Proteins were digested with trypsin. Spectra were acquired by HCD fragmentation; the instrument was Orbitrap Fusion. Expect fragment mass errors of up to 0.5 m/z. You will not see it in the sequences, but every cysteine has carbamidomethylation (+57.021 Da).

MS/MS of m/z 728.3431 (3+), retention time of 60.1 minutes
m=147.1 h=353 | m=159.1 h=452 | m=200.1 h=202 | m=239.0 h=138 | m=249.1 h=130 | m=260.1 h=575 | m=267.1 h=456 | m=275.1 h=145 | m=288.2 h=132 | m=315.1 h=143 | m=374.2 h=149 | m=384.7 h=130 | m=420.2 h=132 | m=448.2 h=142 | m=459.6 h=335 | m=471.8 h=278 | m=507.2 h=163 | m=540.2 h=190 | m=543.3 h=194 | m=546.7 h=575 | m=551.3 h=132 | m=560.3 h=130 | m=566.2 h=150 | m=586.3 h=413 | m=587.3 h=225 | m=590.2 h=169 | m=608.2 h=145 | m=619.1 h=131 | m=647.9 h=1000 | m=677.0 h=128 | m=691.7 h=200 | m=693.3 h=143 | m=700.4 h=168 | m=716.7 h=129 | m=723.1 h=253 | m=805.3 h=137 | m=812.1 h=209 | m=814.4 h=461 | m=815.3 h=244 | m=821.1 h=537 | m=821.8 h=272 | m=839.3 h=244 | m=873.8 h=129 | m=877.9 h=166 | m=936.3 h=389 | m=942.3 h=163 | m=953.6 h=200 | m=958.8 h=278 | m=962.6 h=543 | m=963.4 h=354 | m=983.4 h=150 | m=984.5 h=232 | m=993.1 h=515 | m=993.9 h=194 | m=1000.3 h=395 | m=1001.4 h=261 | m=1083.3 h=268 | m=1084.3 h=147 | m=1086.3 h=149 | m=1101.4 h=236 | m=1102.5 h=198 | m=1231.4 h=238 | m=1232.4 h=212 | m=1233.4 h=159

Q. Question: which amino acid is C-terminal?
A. Lysine, K.

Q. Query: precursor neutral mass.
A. The calculation (m/z − 1.00728) × 3 returns 2182.007 Da.

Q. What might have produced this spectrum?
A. HEFEPQALTGMHEDVSDIK (high, 99%)

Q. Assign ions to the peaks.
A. 260.1 y2 | 546.7 b10-H2O^2 | 962.6 b17^2 | 821.1 y15^2 | 267.1 b2 | 147.1 y1 | 958.8 y17^2 | 471.8 y8^2 | 839.3 b7 | 1231.4 y11 | 1232.4 y11+i | 812.1 b14^2 or y15-H2O^2 | 953.6 b17-H2O^2 | 942.3 y8 | 566.2 y10^2 | 239.0 a2 | 805.3 y7 | 420.2 b7^2 | 384.7 b6^2 | 249.1 b2-H2O

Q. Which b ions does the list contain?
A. b2, b6, b7 and b17.

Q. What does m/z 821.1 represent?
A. The ion y15^2 accounts for m/z 821.1: the last 15 residues (PQALTGMHEDVSDIK), charge 2+.

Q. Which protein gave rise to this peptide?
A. TFIIB-type zinc ribbon-containing protein (HMPREF0389_01375, D6GTD7), residues 63 to 81.